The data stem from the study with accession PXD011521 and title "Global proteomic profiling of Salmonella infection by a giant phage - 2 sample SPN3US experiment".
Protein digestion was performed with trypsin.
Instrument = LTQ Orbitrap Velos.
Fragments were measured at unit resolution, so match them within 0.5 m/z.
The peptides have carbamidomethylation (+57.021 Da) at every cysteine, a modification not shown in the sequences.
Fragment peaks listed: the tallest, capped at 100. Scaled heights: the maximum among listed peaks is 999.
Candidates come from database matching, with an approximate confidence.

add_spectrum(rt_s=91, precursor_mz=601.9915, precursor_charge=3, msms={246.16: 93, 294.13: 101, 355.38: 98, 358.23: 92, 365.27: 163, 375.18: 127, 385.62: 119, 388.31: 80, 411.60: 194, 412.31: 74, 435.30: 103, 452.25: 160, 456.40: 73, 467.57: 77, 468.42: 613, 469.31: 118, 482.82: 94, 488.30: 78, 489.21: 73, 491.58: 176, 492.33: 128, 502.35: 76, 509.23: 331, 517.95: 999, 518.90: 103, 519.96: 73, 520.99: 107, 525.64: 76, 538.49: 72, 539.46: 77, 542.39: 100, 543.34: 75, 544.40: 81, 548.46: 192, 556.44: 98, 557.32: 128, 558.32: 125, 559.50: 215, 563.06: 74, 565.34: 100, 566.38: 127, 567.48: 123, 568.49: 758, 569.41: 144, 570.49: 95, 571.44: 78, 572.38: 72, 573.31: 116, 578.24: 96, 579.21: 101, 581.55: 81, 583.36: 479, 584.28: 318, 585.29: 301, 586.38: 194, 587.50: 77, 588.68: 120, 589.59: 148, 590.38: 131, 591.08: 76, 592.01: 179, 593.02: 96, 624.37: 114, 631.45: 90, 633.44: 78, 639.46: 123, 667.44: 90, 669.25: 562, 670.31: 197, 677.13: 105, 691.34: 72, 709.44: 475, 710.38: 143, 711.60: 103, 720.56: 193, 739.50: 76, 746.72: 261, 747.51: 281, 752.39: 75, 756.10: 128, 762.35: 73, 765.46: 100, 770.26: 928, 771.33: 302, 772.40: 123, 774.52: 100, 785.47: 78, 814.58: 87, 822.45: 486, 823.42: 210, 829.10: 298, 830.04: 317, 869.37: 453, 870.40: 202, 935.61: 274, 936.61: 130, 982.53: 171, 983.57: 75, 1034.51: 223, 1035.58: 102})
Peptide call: [Delta:H(2)C(2)]-VLNNEIILVTCGSAFK
Chance of being right: 40%
Lower-ranked matches: none
Fragment assignments:
- b9 2+, 517.95
- y7, 770.26
- b10 2+, 568.49
- b8 2+, 468.42
- y6, 669.25
- b7, 822.45
- b6, 709.44
- y8, 869.37
- y5, 509.23
- y7 13C, 771.33
- b8, 935.61
- b9, 1034.51
- b7 13C, 823.42
- y8 13C, 870.40
- y6 13C, 670.31
- b13 2+, 720.56
- y10 2+, 548.46
- y9, 982.53
- y3, 365.27
- y4, 452.25
- b6 13C, 710.38
- b8 13C, 936.61
- b14 2+, 756.10
- y8 2+, 435.30
- b9 13C, 1035.58
- y2, 294.13
- b5-NH3, 579.21
- b5-H2O, 578.24
- y7-H2O, 752.39
- y9 13C, 983.57
- b6-H2O, 691.34